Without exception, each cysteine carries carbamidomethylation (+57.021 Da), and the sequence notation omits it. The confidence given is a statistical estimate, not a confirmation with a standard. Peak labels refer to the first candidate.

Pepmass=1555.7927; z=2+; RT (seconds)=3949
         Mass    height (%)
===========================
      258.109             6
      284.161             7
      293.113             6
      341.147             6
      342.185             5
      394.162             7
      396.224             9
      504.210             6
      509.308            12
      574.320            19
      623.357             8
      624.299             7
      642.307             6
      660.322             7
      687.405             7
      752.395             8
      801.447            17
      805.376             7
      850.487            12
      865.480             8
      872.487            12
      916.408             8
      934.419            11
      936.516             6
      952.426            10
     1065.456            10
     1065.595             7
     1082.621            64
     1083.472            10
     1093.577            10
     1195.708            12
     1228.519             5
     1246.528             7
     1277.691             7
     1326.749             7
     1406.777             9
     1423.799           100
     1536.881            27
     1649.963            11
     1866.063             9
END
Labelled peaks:
574.320 → y5
687.405 → y6 +I
801.447 → y7 +N
872.487 → y8 +A
1082.621 → y10 +PL
1195.708 → y11 +L
1326.749 → y12 +M
1423.799 → y13 +P
1536.881 → y14 +L
1649.963 → y15 +I
660.322 → b6
952.426 → b8 +YE
1083.472 → b9 +M
1246.528 → b10 +Y
1065.595 → y10-NH3
1406.777 → y13-NH3
284.161 → b3-H2O
642.307 → b6-H2O
805.376 → b7-H2O
934.419 → b8-H2O
1065.456 → b9-H2O
1228.519 → b10-H2O
258.109 → int EQ
293.113 → int YE
342.185 → int LPM
394.162 → int TYE
396.224 → int PLAN
509.308 → int PLANI
623.357 → int PMLPLA
Rank 1: STIEQTYEMYSQILPMLPLANINELAK, 99%
Share of listed intensity explained: 83% | Measured neutral mass: 3109.571 Da | Cleavage: one end was not made by the enzyme | Order not fixed by the main ion series: S1-T6, Y7-E8, S11-Q12, P18-L19, N23-K27

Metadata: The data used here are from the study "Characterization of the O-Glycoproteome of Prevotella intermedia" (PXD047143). Organism: Prevotella intermedia ATCC 25611 = DSM 20706. Recorded for this sample: strain: ATCC 25611. Peptides were generated by digestion with trypsin. MS/MS acquired on Orbitrap Fusion Lumos.